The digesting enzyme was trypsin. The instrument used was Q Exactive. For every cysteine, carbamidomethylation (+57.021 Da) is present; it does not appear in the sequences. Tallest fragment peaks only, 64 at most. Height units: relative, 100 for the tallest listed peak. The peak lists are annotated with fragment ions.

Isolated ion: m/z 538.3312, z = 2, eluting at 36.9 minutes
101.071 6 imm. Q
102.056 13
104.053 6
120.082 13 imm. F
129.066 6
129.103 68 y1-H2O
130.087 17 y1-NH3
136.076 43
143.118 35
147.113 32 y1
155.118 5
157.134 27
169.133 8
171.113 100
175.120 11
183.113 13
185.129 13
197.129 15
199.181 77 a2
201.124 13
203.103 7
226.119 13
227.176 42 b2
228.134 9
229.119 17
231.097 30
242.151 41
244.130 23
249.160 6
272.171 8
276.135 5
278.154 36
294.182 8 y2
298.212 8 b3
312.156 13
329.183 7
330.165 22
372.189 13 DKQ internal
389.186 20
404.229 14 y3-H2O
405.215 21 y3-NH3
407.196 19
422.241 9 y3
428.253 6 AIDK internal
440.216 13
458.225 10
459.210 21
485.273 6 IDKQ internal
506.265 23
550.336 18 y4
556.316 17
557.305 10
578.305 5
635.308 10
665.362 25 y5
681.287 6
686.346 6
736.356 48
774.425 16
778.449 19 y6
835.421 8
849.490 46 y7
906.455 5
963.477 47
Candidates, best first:
- ILAIDKQFK (firm)
Elemental formula: C51H86N12O13; Error: +3.8 ppm; Backbone bonds with an ion: 7 of 8; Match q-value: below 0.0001; From protein: Small ribosomal subunit protein bS6 (rpsF, A0A0B7GR23); Residues the ladder does not order: none